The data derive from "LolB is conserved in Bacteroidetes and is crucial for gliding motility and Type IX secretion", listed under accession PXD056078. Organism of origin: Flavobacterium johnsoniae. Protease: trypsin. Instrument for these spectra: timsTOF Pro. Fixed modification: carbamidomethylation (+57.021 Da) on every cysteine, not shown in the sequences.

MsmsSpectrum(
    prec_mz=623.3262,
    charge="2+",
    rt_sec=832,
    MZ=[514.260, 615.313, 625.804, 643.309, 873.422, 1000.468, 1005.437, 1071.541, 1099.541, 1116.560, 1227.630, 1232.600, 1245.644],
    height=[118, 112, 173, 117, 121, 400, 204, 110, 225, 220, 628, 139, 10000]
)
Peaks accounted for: 514.260 [b4+], 643.309 [b5+], 1000.468 [b9+], 1099.541 [b10+], 615.313 [a5+], 1071.541 [a10+], 1245.644 [parent+]
Shortlist:
  ERLDEATGQVK, probable
Modified residues: none | Chemical formula: C51H88N16O20 | Calculated mass: 1244.6361 Da | Explained intensity: 88% | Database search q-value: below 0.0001 | Residues whose order the peaks leave open: E1-D4, A6-Q9